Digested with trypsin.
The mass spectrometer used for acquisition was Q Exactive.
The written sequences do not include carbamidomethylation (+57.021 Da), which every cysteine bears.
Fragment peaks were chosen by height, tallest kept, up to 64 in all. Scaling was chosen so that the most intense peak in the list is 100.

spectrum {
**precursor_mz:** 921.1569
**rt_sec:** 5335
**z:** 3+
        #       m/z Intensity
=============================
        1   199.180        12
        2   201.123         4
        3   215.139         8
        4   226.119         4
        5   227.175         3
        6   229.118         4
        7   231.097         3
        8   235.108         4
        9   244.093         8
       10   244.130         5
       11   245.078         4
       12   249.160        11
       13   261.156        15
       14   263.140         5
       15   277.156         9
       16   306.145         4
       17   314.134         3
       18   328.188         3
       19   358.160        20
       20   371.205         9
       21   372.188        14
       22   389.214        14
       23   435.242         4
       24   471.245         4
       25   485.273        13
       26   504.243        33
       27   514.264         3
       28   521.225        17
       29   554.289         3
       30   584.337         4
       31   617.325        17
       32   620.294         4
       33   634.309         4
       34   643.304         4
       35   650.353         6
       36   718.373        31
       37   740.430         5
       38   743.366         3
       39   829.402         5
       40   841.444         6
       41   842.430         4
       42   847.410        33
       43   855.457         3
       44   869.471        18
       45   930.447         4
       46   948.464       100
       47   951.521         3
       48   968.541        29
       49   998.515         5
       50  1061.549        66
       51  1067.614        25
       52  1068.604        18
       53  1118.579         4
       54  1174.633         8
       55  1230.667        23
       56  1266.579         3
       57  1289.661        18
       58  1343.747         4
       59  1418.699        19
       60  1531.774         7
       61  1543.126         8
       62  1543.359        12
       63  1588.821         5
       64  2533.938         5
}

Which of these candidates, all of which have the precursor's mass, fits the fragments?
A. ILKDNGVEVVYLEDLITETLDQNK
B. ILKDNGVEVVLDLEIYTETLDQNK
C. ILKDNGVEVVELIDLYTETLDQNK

A. Matched ions (b and y): 21 for A, 14 for B and 14 for C.

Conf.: 99%
Peak identities: 199.180 [a2]; 201.123 [int VE-CO]; 215.139 [int IT]; 227.175 [b2]; 229.118 [int VE]; 231.097 [int TE]; 244.093 [int DQ]; 244.130 [y2-NH3]; 245.078 [int ED]; 249.160 [int YL-CO]; 261.156 [y2]; 263.140 [int VY]; 277.156 [int YL]; 328.188 [int VEV]; 358.160 [int LED]; 371.205 [y3-H2O]; 372.188 [y3-NH3]; 389.214 [y3]; 435.242 [b8++]; 471.245 [int LEDL]; 504.243 [y4]; 521.225 [int YLED]; 584.337 [b5]; 617.325 [y5]; 718.373 [y6]; 740.430 [b7]; 829.402 [y7-H2O]; 847.410 [y7]; 869.471 [b8]; 930.447 [y8-H2O]; 948.464 [y8]; 951.521 [b9-NH3]; 968.541 [b9]; 1061.549 [y9]; 1067.614 [b10]; 1174.633 [y10]; 1230.667 [b11]; 1289.661 [y11]; 1343.747 [b12]; 1418.699 [y12]; 1531.774 [y13]